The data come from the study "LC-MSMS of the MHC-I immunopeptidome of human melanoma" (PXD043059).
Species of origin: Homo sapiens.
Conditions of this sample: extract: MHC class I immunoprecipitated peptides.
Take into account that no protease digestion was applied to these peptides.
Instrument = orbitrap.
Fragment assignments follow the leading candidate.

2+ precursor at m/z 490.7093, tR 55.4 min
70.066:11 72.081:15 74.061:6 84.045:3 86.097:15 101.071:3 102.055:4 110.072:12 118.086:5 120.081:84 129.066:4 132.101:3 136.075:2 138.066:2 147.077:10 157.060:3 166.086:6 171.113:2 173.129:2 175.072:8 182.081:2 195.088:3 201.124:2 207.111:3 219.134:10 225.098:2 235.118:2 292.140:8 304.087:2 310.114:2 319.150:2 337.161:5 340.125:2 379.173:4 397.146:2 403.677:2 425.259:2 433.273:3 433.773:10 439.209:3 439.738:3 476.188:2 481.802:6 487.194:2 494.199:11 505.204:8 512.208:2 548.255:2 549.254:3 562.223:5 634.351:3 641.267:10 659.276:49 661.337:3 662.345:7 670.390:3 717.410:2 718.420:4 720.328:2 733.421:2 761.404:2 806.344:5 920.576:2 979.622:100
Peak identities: Imm-P (70.066), Imm-H (110.072), Imm-F (120.081), a2 (147.077), b2-H2O (157.060), y1 (166.086), b2 (175.072), internal GH (195.088), internal HS (225.098), internal PGH (292.140), internal HSD (340.125), internal PGHS (379.173), internal GHSD (397.146), y7^2 (403.677), internal FPGH (439.209), y4-H2O (487.194), internal PGHSD (494.199), y4 (505.204), y5 (562.223), y6-H2O (641.267), y6 (659.276), y7 (806.344)
Proposed sequence: SSFPGHSDF, probability 99%
Modifications: none
Theoretical neutral mass: 979.4036 Da
Precursor mass error: +0.5 ppm
Explained intensity: 49%
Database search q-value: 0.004
Protein match: DnaJ homolog subfamily B member 2 (DNAJB2, P25686)
Organism: Homo sapiens
Measured neutral mass: 979.404 Da
Order not fixed by the main ion series: H6-D8